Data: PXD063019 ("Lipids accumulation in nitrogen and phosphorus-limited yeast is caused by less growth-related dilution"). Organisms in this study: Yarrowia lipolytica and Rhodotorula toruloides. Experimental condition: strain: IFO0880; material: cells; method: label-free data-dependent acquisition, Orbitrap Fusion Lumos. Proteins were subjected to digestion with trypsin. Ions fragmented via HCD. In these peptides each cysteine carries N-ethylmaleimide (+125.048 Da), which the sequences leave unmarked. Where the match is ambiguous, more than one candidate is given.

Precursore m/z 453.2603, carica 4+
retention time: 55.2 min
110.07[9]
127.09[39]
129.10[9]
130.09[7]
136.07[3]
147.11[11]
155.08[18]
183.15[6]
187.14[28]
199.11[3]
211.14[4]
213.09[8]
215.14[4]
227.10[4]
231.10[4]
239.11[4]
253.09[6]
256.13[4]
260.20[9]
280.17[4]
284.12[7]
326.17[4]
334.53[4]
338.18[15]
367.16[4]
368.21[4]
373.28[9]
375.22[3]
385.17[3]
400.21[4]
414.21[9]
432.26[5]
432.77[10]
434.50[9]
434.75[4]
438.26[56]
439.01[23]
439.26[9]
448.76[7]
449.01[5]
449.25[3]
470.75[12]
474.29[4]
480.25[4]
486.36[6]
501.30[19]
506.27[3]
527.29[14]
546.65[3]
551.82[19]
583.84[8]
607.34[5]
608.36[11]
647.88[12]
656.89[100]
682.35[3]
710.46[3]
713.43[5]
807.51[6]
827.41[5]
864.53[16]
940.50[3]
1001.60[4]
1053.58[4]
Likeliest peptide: GPETIPLTHGPSHILLK
Certainty: 99%
Modified residues: none
Chemical formula: C83H136N22O23
Theoretical neutral mass: 1809.0149 Da
Mass error: -1.5 ppm
Cleavages seen: 15 of 16
Residues whose order the peaks leave open: S12-H13
Peak annotations:
- imm H, 110.07
- a2, 127.09
- y1-H2O, 129.10
- y1-NH3, 130.09
- y1, 147.11
- b2, 155.08
- int. IP-CO, 183.15
- y3^2, 187.14
- int. PE-CO, 199.11
- int. IP, 211.14
- int. ET-H2O, 213.09
- int. TI, 215.14
- int. PE, 227.10
- int. ET, 231.10
- int. TH, 239.11
- a3, 256.13
- y2, 260.20
- b3, 284.12
- y9^3, 334.53
- int. SHI, 338.18
- b4-H2O, 367.16
- y10^3, 368.21
- y3, 373.28
- b4, 385.17
- y8^2, 432.77
- y12^3, 438.26
- y16^4, 439.01
- y16^4 13C, 439.26
- prec-H2O^4, 448.76
- prec-NH3^4, 449.01
- int. PLTH, 449.25
- b5-H2O, 480.25
- y4, 486.36
- y9^2, 501.30
- int. PLTHG, 506.27
- y10^2, 551.82
- y11^2, 608.36
- y12-H2O^2, 647.88
- y12^2, 656.89
- y6, 710.46
- y13^2, 713.43
- y7, 807.51
- y8, 864.53
- y9, 1001.60